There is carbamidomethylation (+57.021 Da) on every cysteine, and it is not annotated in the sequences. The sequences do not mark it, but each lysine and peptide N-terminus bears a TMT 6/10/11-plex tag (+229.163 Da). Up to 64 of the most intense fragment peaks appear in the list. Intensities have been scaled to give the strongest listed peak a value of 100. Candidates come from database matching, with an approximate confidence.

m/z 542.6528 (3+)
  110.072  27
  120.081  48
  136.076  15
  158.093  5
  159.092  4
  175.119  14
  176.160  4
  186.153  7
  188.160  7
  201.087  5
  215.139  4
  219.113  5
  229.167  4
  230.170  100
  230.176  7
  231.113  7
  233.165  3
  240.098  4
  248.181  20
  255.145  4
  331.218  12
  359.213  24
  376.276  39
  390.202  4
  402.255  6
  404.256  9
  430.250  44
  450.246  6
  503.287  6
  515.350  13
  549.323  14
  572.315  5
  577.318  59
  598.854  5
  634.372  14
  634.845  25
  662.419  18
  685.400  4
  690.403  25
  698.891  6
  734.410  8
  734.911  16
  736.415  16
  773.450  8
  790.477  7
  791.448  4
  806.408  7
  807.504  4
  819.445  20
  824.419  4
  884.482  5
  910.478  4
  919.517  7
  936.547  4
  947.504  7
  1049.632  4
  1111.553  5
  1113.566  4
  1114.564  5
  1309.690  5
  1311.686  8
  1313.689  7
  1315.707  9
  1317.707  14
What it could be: {"EAFLEQFRK": "very high"}
Mods: only the fixed ones
Explained intensity: 61%
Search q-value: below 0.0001
Protein match: Tubulin gamma-1 chain (TUBG1, P23258)
Species: Homo sapiens
Interpreted peaks: 120.08 [immonium F]; 219.11 [internal AF]; 230.17 [intact tag]; 331.22 [a1]; 359.21 [b1]; 376.28 [y1]; 390.20 [internal FLE]; 402.26 [a2]; 404.26 [y4^2]; 430.25 [b2]; 515.35 [y2-NH3]; 549.32 [a3]; 577.32 [b3]; 598.85 [y7^2]; 634.37 [y8^2]; 662.42 [y3-NH3]; 690.40 [b4]; 790.48 [y4-NH3]; 791.45 [a5]; 807.50 [y4]; 819.45 [b5]; 919.52 [y5-NH3]; 936.55 [y5]; 947.50 [b6]; 1049.63 [y6]

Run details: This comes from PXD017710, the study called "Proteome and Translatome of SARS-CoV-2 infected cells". Sampled organism(s): Homo sapiens. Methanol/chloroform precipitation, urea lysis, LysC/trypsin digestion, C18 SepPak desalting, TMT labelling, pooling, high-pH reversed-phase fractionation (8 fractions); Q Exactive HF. Conditions of this sample: run type: fraction series; material: cells; fraction: 6. Enzyme used for proteolysis: trypsin. Mass spectrometer: Q Exactive HF. Fragmentation method: HCD.